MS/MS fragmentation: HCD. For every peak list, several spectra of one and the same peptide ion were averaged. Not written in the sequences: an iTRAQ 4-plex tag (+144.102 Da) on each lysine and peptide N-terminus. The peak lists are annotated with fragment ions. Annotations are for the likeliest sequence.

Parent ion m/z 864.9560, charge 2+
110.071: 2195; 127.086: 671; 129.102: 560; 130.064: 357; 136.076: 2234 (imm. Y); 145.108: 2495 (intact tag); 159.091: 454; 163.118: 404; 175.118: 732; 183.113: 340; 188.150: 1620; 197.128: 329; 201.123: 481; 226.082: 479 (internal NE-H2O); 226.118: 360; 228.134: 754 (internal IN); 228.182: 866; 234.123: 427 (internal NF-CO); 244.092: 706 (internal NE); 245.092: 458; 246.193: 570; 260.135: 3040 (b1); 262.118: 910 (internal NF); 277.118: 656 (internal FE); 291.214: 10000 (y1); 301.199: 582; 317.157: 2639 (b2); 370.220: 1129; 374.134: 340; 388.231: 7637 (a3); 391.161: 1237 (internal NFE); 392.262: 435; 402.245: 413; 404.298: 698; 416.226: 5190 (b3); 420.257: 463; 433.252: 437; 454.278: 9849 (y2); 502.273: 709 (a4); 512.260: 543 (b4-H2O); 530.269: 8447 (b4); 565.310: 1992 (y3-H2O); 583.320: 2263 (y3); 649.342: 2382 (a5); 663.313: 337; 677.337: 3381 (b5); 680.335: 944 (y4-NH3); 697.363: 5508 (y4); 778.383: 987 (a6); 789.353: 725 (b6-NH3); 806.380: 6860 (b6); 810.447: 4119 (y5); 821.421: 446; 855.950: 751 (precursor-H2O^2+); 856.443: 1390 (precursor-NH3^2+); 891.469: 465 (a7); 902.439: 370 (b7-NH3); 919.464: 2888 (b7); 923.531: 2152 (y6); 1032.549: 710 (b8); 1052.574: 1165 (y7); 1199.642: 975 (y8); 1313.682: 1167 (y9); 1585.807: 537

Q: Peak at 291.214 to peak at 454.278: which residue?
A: Subtraction gives 163.064, which matches the residue mass of tyrosine (Y) (163.063).

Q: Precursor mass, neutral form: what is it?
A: That works out to 1727.897 Da: (m/z − 1.00728) × 2.

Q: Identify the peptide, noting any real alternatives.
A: DGVNFEIINEYK
P(correct): 99%
Next best: nothing close

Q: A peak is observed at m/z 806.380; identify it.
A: Assignment for m/z 806.380: b6, i.e. the first 6 residues (DGVNFE), charge 1+.

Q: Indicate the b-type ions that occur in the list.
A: b1, b2, b3, b4, b5, b6, b7 and b8.

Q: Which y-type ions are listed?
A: y1, y2, y3, y4, y5, y6, y7, y8 and y9.